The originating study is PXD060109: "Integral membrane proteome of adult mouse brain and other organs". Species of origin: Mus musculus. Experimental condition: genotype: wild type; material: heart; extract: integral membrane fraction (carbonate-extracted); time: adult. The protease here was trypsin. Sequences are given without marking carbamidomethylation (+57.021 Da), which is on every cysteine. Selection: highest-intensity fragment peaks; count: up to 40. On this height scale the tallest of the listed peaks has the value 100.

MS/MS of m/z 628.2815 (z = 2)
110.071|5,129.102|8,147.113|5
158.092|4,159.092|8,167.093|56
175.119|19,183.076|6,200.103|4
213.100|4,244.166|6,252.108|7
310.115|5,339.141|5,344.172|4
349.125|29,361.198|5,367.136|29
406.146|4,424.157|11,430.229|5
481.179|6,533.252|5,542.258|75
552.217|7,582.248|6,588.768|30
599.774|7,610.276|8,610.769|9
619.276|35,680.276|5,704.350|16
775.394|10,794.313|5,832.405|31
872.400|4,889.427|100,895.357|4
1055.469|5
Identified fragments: none made
First choice: unknown
Precursor neutral mass: 1254.548 Da